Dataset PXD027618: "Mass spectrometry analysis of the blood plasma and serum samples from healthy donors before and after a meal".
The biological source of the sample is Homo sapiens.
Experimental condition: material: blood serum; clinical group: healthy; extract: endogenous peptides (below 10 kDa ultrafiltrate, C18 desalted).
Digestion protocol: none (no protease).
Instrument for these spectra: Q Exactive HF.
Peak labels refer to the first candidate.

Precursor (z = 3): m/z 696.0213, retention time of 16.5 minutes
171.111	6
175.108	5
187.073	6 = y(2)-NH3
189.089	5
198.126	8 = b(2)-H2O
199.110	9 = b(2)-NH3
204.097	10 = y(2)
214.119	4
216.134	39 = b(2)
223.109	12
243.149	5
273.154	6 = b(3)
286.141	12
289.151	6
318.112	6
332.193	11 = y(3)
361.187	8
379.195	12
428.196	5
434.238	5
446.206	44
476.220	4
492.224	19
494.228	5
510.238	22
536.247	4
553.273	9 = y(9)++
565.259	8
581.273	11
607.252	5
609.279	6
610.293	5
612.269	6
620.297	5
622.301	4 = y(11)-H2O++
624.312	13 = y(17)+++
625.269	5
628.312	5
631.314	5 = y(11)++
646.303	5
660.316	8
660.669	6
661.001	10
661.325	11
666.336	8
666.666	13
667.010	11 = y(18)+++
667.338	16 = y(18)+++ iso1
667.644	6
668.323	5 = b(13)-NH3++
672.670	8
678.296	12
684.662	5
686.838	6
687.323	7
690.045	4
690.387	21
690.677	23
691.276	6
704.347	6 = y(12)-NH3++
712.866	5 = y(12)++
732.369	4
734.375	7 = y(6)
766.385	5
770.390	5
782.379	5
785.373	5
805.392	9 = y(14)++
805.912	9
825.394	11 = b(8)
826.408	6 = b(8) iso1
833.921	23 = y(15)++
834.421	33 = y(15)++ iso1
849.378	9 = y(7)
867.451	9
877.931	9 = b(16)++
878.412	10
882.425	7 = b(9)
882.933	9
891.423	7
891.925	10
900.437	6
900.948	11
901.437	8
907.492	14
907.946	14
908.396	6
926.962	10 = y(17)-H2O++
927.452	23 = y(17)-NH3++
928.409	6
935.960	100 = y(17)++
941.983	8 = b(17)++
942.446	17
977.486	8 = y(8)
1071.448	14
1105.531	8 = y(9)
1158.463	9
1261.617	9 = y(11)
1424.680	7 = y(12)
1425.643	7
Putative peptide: SKGFGGKYGVQKDRMDKNA (99%)
Molecular formula: C89H144N28O28S | Error: -0.2 ppm | Explained intensity: 43% | Backbone bonds with an ion: 14 of 18 | Measured neutral mass: 2085.042 Da | Order taken from the database: G6-K7, R14-D16, N18-A19